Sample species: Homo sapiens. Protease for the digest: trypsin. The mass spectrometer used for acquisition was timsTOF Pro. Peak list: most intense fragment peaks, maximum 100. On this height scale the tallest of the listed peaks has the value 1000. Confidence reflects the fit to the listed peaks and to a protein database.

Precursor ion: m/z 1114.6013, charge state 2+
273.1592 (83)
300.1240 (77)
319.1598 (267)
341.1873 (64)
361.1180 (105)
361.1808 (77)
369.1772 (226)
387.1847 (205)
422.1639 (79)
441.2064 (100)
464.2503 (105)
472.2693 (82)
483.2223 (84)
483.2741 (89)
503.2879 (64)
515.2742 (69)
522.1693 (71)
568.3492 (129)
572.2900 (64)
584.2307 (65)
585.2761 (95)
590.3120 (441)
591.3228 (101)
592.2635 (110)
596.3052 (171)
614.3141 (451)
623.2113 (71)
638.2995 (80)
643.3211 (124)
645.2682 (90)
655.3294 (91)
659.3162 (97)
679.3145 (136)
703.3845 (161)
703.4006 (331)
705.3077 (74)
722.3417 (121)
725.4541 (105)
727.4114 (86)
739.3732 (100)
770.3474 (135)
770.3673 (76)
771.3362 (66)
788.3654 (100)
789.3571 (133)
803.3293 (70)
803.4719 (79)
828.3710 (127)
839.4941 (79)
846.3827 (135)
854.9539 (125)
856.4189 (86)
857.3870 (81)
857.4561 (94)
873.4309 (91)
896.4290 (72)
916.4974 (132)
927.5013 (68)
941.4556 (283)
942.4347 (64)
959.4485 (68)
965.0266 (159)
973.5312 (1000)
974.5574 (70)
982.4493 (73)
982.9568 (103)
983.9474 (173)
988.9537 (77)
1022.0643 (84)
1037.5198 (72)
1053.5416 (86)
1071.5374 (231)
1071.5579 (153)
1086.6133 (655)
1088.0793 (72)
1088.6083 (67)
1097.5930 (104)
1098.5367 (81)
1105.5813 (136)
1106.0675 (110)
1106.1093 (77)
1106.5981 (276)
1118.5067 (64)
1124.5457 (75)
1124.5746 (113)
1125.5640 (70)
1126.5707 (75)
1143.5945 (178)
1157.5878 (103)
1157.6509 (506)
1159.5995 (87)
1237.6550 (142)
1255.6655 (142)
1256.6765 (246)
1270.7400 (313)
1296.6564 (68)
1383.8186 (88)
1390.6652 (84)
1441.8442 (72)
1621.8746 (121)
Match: EGISINC[Propionamide]GLLALGNVISALGDK 0.99
Molecular formula: C96H166N26O32S | Calculated monoisotopic mass: 2227.1882 Da | Explained intensity: 50% | Observed mass: 2227.188 Da
Peak labels:
319.16 → y3
369.18 → b4-H2O
387.18 → b4
503.29 → y5
590.31 → y6
596.31 → b6-H2O
614.31 → b6
703.40 → y7
770.35 → b7-H2O
771.34 → b7-NH3
788.37 → b7
828.37 → b8-NH3
916.50 → y9
941.46 → b9-NH3
965.03 → y19²⁺
973.53 → y10
1053.54 → b10-H2O
1071.56 → b10
1086.61 → y11
1105.58 → precursor-H2O²⁺
1106.07 → precursor-NH3²⁺
1124.57 → b11-H2O
1125.56 → b11-NH3
1126.57 → b11-NH3 13C
1157.65 → y12
1237.66 → b12-H2O
1255.67 → b12
1270.74 → y13
1383.82 → y14
1621.87 → b16-NH3